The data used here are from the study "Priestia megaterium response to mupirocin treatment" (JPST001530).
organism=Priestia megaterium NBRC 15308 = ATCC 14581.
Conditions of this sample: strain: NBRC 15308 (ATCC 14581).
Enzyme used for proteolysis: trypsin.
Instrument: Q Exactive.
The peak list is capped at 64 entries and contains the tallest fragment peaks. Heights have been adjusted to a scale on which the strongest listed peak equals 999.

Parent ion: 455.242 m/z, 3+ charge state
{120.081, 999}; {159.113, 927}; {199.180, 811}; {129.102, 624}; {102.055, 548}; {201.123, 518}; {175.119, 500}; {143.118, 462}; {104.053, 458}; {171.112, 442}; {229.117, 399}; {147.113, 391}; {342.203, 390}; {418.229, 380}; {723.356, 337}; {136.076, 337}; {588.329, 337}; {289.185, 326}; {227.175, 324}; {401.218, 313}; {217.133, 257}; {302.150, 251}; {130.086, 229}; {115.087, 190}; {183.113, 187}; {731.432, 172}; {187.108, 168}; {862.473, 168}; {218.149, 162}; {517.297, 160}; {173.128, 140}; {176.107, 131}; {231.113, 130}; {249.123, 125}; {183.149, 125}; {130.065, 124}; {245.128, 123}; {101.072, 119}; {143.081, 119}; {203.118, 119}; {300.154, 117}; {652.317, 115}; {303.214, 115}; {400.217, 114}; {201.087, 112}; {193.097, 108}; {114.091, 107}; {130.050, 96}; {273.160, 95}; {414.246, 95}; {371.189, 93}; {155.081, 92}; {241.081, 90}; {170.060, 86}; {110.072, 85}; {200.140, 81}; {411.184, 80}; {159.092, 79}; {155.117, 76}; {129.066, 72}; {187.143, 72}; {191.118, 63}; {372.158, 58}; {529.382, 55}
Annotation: immonium F 120.081 | y1-H2O 129.102 | immonium E 102.055 | y2-NH3 201.123 | a2 143.118 | b2 171.112 | y1 147.113 | y4 418.229 | y6 588.329 | y3 289.185 | b4-H2O 401.218 | y1-NH3 130.086 | y2 218.149 | y5 517.297 | internal-EAV 300.154 | y4-H2O 400.217 | internal-AVEA 371.189 | y2-H2O 200.140
Matches: {"VAFTVEEAVEAAK": "firm, 99%"}
Modified residues: none; Molecular formula: C61H98N14O21; Calculated mass: 1362.7031 Da; Matched intensity: 41%; Backbone bonds with an ion: 7 of 12; Measured neutral mass: 1362.704 Da